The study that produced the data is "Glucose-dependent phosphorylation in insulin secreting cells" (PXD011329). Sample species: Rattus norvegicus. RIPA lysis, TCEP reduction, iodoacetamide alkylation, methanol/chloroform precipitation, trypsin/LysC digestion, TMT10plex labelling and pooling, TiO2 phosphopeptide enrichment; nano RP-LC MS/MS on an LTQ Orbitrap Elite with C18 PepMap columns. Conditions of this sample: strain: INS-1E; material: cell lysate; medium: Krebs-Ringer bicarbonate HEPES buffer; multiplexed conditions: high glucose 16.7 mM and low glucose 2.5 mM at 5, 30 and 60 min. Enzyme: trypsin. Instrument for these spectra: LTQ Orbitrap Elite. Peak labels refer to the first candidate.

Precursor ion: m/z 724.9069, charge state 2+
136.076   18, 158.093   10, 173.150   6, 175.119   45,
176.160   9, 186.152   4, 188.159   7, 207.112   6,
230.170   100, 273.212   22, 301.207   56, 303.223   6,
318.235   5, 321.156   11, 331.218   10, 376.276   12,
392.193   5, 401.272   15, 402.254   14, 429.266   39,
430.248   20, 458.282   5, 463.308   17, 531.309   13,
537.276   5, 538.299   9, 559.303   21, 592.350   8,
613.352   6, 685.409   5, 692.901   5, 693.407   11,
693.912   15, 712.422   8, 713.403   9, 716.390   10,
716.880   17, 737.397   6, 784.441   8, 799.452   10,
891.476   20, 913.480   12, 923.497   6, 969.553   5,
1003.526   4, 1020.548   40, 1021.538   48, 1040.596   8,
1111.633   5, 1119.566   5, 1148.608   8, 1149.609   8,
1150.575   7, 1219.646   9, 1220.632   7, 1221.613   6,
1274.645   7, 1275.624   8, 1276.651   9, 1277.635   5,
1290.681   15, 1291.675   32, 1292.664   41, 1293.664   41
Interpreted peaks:
  175.12 y1
  537.28 y5
  737.40 y7
  923.50 y9
  1020.55 y10
  1148.61 y11
  301.21 b1
  429.27 b2
  613.35 b4
  712.42 b5
  799.45 b6
  969.55 b8
  1040.60 b9
  1111.63 b10
  158.09 y1-NH3
  321.16 y2-NH3
  392.19 y3-NH3
  1003.53 y10-NH3
  273.21 a1
  401.27 a2
  716.39 parent-NH3^2+
  136.08 imm Y
  230.17 cleaved tag
  1149.61 y11 iso1
Best hit: [TMT6plex]-AQPSVSLGAAYR (confidence 99%)
Modified residues: a TMT 6/10/11-plex tag on the N-terminus; Formula: C61[13C]4H106N17[15N]O19; Theoretical neutral mass: 1447.7986 Da; Error: +0.4 ppm; Matched intensity: 46%; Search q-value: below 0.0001; Species: Rattus norvegicus; Order not shown by the fragments: none